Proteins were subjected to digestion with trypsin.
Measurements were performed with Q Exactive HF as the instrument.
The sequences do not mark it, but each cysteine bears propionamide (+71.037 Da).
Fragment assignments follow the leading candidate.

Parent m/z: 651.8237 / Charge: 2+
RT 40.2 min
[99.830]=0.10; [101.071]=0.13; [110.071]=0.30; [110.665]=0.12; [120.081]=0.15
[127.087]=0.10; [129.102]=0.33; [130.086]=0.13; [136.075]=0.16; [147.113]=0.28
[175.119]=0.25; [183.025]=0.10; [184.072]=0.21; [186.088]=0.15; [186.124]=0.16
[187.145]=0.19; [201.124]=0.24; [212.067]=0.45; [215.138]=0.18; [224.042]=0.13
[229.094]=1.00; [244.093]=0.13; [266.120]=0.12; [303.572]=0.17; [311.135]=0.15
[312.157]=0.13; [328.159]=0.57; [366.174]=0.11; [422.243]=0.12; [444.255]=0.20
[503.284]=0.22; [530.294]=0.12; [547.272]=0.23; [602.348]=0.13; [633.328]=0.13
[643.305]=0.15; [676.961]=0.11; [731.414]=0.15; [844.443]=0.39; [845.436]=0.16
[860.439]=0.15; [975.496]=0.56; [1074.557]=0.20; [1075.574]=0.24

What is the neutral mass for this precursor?
Evaluating 2 × (m/z − 1.00728) gives 1301.633 Da.

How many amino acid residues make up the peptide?
Residues: 11.

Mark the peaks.
| m/z | ion |
|---|---|
| 147.113 | y1 |
| 503.284 | y4 |
| 602.348 | y5 |
| 844.443 | y7 |
| 975.496 | y8 |
| 1074.557 | y9 |
| 229.094 | b2 |
| 328.159 | b3 |
| 129.102 | y1-H2O |
| 130.086 | y1-NH3 |
| 212.067 | b2-NH3 |
| 311.135 | b3-NH3 |
| 643.305 | parent-NH3^2 |
| 244.093 | internal NE |
| 101.071 | Q immonium |

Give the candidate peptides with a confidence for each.
NNVMNQVNELK
Match probability: 90%

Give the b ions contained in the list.
b2 and b3.

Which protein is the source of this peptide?
Nesprin-2 (SYNE2, F1MF78), residues 5264 to 5274 (shared; other genes: 1).

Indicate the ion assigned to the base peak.
The peak at m/z 229.094 belongs to b2, i.e. the first 2 residues (NN), charge 1+.